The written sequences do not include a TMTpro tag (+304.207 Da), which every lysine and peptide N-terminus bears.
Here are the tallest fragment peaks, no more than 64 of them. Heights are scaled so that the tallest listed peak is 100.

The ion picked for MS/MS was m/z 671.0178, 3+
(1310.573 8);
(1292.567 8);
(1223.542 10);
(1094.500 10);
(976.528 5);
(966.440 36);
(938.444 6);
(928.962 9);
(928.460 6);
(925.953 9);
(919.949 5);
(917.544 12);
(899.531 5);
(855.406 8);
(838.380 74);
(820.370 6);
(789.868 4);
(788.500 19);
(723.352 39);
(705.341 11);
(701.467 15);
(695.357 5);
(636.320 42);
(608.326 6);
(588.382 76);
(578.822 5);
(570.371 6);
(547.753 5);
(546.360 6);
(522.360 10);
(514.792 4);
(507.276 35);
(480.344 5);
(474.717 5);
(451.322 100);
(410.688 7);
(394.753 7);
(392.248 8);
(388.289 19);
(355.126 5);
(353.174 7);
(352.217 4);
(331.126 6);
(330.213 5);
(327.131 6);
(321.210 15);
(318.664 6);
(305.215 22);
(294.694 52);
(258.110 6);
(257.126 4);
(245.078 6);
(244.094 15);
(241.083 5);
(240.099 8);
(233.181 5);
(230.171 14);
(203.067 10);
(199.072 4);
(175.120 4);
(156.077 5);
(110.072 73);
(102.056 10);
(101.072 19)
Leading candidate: SDESDQQESLHK, 99%
Elemental formula: C71[13C]14H137N19[15N]4O32 | Calculated mass: 2010.0151 Da | Precursor mass error: +8.2 ppm | Share of listed intensity explained: 81% | Backbone bonds with an ion: 11 of 11 | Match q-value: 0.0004 | From protein: Translation initiation factor eIF2B subunit beta (Eif2b2, Q99LD9) | Precursor neutral mass: 2010.032 Da | Order taken from the database: none
Assigned peaks: {"451.32": "y1", "588.38": "y2", "294.69": "y2(2+)", "701.47": "y3", "788.50": "y4", "394.75": "y4(2+)", "917.54": "y5", "392.25": "b1", "507.28": "b2", "636.32": "b3", "723.35": "b4", "838.38": "b5", "966.44": "b6", "1094.50": "b7", "1223.54": "b8", "1310.57": "b9", "570.37": "y2-H2O", "899.53": "y5-H2O", "514.79": "y6-NH3(2+)", "578.82": "y7-NH3(2+)", "705.34": "b4-H2O", "820.37": "b5-H2O", "1292.57": "b9-H2O", "608.33": "a3", "695.36": "a4", "938.44": "a6", "203.07": "internal SD", "240.10": "internal QE-H2O", "244.09": "internal DQ", "245.08": "internal DE", "257.13": "internal QQ", "258.11": "internal QE", "331.13": "internal SDQ", "101.07": "Imm-Q", "102.06": "Imm-E", "110.07": "Imm-H", "305.22": "whole tag"}

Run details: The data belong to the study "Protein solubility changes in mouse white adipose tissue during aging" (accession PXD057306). The specimen is from Mus musculus. Protease: trypsin. Acquisition details: instrument Q Exactive HF, fragmentation HCD.